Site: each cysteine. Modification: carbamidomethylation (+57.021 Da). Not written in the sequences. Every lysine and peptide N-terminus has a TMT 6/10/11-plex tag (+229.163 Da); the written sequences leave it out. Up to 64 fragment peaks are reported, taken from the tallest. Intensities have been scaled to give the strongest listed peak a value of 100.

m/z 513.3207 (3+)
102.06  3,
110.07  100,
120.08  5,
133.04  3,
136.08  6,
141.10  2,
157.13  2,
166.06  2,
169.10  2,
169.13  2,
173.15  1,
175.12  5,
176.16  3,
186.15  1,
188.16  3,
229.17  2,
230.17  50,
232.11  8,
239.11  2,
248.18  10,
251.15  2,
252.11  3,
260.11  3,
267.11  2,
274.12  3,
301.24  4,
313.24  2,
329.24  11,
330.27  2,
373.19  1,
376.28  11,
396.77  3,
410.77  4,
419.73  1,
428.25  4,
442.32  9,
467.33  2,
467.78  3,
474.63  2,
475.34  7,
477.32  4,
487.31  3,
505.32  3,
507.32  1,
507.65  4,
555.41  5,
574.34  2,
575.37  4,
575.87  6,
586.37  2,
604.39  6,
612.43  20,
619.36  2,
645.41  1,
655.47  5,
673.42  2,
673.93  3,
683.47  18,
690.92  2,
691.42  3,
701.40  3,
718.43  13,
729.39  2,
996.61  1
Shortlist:
1. VILGAHNEKV (0.99)
Modified residues: only the fixed ones; Calculated mass: 1536.9394 Da; Mass error: +0.6 ppm; Intensity explained: 68%; Bonds covered: 8 of 9; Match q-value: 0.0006; Protein match: Plasminogen (PLG, P06868); Protein positions: 637-646; Species: Bos taurus; Measured neutral mass: 1536.940 Da; Order not fixed by the main ion series: K9-V10
Peak assignments: E immonium 102.06; H immonium 110.07; tag ion 230.17; HN internal 252.11; a1 301.24; b1 329.24; b6^2 410.77; y5-NH3^2 419.73; y5^2 428.25; b2 442.32; y2 475.34; EK internal 487.31; p-H2O^3 507.32; p-NH3^3 507.65; b3 555.41; y3-H2O 586.37; y3 604.39; b4 612.43; a5 655.47; b5 683.47; y4-NH3 701.40; y4 718.43

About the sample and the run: Biological source: Bos taurus. enzyme=trypsin. Measurements were performed with Q Exactive as the instrument.